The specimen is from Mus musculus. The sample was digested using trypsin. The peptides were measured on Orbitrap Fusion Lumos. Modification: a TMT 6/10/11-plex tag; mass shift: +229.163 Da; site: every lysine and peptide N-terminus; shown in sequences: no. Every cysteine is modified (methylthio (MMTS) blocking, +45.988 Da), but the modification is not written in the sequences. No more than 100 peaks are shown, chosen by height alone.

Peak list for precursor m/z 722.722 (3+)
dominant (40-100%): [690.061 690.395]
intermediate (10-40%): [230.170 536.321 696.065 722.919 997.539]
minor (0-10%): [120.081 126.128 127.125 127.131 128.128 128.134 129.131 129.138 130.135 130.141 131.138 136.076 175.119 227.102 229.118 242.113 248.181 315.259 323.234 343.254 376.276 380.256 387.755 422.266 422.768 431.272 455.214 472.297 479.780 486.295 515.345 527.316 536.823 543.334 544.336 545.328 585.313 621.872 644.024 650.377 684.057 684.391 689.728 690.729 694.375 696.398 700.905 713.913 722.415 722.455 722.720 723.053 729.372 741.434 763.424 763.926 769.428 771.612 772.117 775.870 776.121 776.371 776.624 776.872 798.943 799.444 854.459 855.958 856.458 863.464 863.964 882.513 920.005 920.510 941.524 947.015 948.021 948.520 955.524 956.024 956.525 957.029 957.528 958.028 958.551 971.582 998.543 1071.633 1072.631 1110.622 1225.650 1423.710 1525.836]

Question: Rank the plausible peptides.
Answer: LEAPELDLDS(ph)ELRK
Reliability: 99%

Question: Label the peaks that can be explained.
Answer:
690.061: prec-H3PO4+++
690.395: prec-H3PO4+++ 13C
536.321: y7-H3PO4++
997.539: b7
230.170: whole tag
543.334: b3
376.276: y1
722.720: prec+++
472.297: b2
763.424: y11-H3PO4++
422.266: y5-H3PO4++
127.125: reporter
536.823: y7-H3PO4++ 13C
323.234: y3++
128.128: reporter
127.131: reporter
130.141: reporter
769.428: b5
129.138: reporter
126.128: reporter
129.131: reporter
128.134: reporter
723.053: prec+++ 13C
798.943: y12-H3PO4++
130.135: reporter
343.254: b1
863.464: y13-H3PO4++
131.138: reporter
998.543: b7 13C
763.926: y11-H3PO4++ 13C
650.377: y9-H3PO4++
387.755: y4++
1225.650: b9
863.964: y13-H3PO4++ 13C
315.259: a1
799.444: y12-H3PO4++ 13C
479.780: y6-H3PO4++
882.513: b6
1071.633: y7-H3PO4
585.313: y7++
1072.631: y7-H3PO4 13C
1110.622: b8
227.102: int PE
422.768: y5-H3PO4++ 13C
690.729: prec-H3PO4+++ 13C2
544.336: b3 13C
958.551: y6-H3PO4
1525.836: y11-H3PO4
455.214: int PELD
741.434: a5
1423.710: b11-H3PO4
229.118: int LD

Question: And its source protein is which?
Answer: Titin (Ttn, A2ASS6), residues 25808 to 25821.

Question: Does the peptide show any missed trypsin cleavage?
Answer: 1 in total, after R13.

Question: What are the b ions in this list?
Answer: b1, b2, b3, b5, b6, b7, b8 and b9.